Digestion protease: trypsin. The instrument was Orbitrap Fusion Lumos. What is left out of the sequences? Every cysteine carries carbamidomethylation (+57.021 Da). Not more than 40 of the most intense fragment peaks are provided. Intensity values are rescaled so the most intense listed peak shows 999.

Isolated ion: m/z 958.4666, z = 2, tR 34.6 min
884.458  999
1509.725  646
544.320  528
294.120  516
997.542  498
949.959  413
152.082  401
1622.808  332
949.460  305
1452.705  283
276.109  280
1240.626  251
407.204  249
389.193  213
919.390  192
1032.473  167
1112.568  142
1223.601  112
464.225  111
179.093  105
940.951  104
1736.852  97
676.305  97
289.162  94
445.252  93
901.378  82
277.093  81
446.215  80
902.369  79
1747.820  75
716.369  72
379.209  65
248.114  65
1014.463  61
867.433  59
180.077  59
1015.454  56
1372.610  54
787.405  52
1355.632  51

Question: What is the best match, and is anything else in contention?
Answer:
* [Acetyl]-HNIGPDQDIPAGDVGVGGR (probable)

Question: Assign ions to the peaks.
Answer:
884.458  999 [y10]
1509.725  646 [y16]
544.320  528 [y6]
294.120  516 [b2]
997.542  498 [y11]
949.959  413 [precursor-NH3^2+]
152.082  401 [a1]
1622.808  332 [y17]
949.460  305 [precursor-H2O^2+]
1452.705  283 [y15]
276.109  280 [b2-H2O]
1240.626  251 [y13]
407.204  249 [b3]
389.193  213 [b3-H2O]
919.390  192 [b8]
1032.473  167 [b9]
1112.568  142 [y12]
1223.601  112 [y13-NH3]
464.225  111 [b4]
179.093  105 [?]
940.951  104 [?]
1736.852  97 [y18]
676.305  97 [b6]
289.162  94 [y3]
445.252  93 [y5]
901.378  82 [b8-H2O]
277.093  81 [b2-NH3]
446.215  80 [b4-H2O]
902.369  79 [b8-NH3]
1747.820  75 [?]
716.369  72 [y8]
379.209  65 [a3]
248.114  65 [?]
1014.463  61 [b9-H2O]
867.433  59 [y10-NH3]
180.077  59 [b1]
1015.454  56 [b9-NH3]
1372.610  54 [b13]
787.405  52 [y9]
1355.632  51 [?]